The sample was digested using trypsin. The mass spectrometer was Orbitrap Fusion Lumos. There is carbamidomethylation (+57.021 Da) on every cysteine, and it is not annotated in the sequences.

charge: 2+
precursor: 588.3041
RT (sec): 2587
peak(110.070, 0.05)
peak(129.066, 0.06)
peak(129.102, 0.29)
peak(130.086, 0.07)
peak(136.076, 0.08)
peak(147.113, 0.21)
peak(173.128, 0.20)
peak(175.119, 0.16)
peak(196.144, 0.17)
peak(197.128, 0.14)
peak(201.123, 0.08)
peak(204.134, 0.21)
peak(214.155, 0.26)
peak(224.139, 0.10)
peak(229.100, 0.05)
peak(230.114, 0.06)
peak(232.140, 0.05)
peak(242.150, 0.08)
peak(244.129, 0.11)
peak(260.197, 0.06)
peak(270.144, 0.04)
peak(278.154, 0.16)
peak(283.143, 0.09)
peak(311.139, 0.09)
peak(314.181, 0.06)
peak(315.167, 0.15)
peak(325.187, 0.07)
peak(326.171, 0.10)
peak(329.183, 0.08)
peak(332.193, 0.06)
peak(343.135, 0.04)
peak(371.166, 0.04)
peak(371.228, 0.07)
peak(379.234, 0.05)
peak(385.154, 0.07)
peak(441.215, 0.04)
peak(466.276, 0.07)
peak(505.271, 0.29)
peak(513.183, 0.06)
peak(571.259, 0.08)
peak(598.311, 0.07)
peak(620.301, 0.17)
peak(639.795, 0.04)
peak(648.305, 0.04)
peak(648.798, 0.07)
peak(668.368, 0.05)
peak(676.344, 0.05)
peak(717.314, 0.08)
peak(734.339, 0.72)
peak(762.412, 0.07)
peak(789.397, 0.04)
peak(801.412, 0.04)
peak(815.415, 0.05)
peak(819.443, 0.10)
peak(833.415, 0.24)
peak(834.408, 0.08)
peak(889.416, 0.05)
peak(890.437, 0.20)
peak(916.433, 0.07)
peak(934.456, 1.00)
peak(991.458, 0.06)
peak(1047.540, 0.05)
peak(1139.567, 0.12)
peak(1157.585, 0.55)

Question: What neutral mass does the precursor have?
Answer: 1174.594 Da [(m/z − 1.00728) × 2].

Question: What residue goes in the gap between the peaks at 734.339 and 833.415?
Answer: It works out to 99.076, which fits valine (V) (residue mass 99.068).

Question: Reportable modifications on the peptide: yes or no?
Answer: Nope.

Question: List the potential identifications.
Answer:
#1 QITVNDSSVGR (prob. 99%)

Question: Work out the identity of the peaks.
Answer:
- y9, 934.456
- y7, 734.339
- y5, 505.271
- a2, 214.155
- y8, 833.415
- internal-TV-CO, 173.128
- y6, 620.301
- y1, 175.119
- internal-TVN, 315.167
- internal-SVG, 244.129
- b3-NH3, 326.171
- b2-H2O, 224.139
- internal-TV, 201.123
- b2, 242.150
- y7-NH3, 717.314
- b3-H2O, 325.187
- y3-NH3, 314.181
- y10, 1047.540
- y2, 232.140

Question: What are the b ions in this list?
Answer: b2.

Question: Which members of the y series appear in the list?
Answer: y1, y2, y5, y6, y7, y8, y9 and y10.

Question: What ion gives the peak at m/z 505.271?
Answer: The peak at m/z 505.271 is assigned to y5, which represents the last 5 residues (SSVGR), charge 1+.